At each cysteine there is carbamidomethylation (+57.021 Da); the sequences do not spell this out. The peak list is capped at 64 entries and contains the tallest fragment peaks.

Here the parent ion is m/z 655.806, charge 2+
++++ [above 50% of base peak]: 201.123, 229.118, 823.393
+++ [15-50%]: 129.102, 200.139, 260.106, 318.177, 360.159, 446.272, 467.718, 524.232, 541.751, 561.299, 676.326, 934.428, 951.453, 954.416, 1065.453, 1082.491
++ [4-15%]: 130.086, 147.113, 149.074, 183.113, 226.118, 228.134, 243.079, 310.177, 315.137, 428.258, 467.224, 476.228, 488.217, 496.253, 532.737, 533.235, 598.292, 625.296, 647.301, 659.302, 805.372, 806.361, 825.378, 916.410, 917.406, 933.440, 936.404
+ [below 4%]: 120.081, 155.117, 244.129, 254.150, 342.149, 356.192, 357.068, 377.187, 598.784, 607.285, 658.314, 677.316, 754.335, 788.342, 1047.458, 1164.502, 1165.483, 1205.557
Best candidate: DLMQFDDKGNK
Certainty: very high, 99%
Alternatives: none found
Modifications: none | Chemical formula: C55H87N15O20S | Calculated mass: 1309.5973 Da | Share of listed intensity explained: 74% | Cleavages seen: 9 of 10 | Taxon: Homo sapiens | Residues whose order the peaks leave open: G9-N10
Annotated peaks: 823.39: y7, 201.12: a2, 229.12: b2, 934.43: y8-17, 541.75: y9^2, 1082.49: y9, 951.45: y8, 260.11: internal MQ, 446.27: y4, 467.72: y8-17^2, 129.10: y1-18, 676.33: y6, 318.18: y3, 561.30: y5, 360.16: b3, 147.11: y1, 933.44: y8-18, 467.22: y8-18^2, 533.24: y9-17^2, 806.36: y7-17, 476.23: y8^2, 598.29: y10^2, 488.22: b4, 659.30: y6-17, 428.26: y4-18, 130.09: y1-17, 244.13: y2-17, 120.08: immonium F, 1164.50: b10, 342.15: b3-18, 658.31: y6-18

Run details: The sample was prepared from Homo sapiens. Fragmentation technique: HCD.